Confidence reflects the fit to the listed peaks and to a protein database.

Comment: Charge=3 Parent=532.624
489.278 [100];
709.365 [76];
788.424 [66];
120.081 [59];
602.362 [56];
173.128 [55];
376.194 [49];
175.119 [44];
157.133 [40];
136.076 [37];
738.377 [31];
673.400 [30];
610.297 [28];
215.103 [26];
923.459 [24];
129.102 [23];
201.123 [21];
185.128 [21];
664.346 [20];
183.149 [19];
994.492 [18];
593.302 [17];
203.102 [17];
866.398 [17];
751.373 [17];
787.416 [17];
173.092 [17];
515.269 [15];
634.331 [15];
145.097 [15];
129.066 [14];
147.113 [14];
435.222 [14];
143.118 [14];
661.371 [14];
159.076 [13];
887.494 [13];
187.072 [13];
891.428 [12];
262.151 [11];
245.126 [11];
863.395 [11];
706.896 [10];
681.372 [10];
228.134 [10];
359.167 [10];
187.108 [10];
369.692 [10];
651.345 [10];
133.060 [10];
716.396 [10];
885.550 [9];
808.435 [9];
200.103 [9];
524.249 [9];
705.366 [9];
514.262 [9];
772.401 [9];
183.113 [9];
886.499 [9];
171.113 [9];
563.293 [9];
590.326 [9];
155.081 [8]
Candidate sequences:
#1 K(+57.02)GFYGVVDALINSR, 15%
#2 (+57.02)-KGFYGVVDALINSR, 10%
The site of the modification is ambiguous.
Peak assignments for the leading candidate:
175.119 → y1
262.151 → y2
376.194 → y3
489.278 → y4
602.362 → y5
673.400 → y6
788.424 → y7
887.494 → y8
610.297 → b5
709.365 → b6
808.435 → b7
923.459 → b8
994.492 → b9
245.126 → y2-17
359.167 → y3-17
681.372 → a6
157.133 → int AL-28
159.076 → int DA-28
185.128 → int AL
187.072 → int DA
187.108 → int VD-28
215.103 → int VD
228.134 → int IN
120.081 → Imm-F
136.076 → Imm-Y

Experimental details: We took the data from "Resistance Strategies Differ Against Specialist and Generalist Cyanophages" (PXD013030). Conditions of this sample: organism: Synechococcus; treatment: cyanophage infection. enzyme=trypsin. The spectra come from Q Exactive, and fragmentation was by HCD.